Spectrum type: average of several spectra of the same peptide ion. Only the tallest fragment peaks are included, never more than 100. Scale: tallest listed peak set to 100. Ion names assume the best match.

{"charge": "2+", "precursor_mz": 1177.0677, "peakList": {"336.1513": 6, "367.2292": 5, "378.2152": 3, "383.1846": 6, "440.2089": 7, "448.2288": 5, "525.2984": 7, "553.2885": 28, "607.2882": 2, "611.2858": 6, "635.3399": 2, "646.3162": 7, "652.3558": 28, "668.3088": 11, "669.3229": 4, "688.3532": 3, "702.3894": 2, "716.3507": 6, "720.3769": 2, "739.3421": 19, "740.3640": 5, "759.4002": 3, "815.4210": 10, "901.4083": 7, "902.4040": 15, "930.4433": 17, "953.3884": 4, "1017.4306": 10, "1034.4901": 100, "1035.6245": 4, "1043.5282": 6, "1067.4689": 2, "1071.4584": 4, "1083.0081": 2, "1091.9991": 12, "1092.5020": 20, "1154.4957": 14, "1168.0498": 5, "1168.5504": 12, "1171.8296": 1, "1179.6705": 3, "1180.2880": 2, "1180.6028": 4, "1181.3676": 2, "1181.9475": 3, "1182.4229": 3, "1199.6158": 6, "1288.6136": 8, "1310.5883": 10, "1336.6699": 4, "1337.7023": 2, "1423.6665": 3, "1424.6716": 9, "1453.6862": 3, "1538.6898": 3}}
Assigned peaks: 448.23 [y3], 611.29 [y4], 668.31 [y5], 739.34 [y6], 902.40 [y7], 1017.43 [y8], 1154.50 [y9], 1310.59 [y11], 1423.67 [y12], 1538.69 [y13], 1034.49 [y18++], 1092.00 [y19++], 383.18 [b4], 440.21 [b5], 553.29 [b6], 652.36 [b7], 815.42 [b8], 930.44 [b9], 1043.53 [b10], 1199.62 [b12], 1336.67 [b13], 1083.01 [y19-H2O++], 525.30 [a6], 1168.05 [precursor-H2O++], 1168.55 [precursor-NH3++], 367.23 [int(PGLV)], 669.32 [y5 M+1], 1092.50 [y19++ M+1]
Call: AVDPGLVYDLGVHDYAGYIC(+57.02)R
Chance of being right: 0.99
PTMs: carbamidomethylation on C20 | Theoretical neutral mass: 2352.1209 Da | Backbone bonds with an ion: 16 of 20 | Residues the ladder does not order: A1-V2, G11-V12, I19-R21

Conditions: Sample species: Zea mays. Ion dissociation was performed by CID.